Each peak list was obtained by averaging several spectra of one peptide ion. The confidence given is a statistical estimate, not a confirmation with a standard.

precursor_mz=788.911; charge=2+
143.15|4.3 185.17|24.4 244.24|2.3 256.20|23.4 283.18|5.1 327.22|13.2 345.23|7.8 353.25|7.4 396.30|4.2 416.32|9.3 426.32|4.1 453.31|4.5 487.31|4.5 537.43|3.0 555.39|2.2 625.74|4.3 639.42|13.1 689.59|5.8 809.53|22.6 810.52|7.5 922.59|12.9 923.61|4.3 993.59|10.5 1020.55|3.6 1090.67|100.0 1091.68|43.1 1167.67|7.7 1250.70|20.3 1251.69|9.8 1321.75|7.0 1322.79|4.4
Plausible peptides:
  LAAAC[Carbamidomethyl]PALAVSVDYR, confident, 99%
PTMs: carbamidomethylation on C5 | Chemical formula: C69H113N19O21S | Monoisotopic mass: 1575.8079 Da | Matched intensity: 83% | Backbone bonds with an ion: 9 of 14
Labelled peaks:
  1090.67 y10
  1091.68 y10 M+1
  185.17 b2
  256.20 b3
  809.53 y7
  1250.70 y11
  327.22 b4
  639.42 y5
  922.59 y8
  993.59 y9
  1251.69 y11 M+1
  810.52 y7 M+1
  1321.75 y12
  453.31 y3
  487.31 b5
  1322.79 y12 M+1
  923.61 y8 M+1
  396.30 y7-H2O(2+)

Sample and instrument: Taxon: Zea mays. The spectra were recorded with HCD fragmentation. Fragment masses are of low resolution, good to about 0.5 m/z.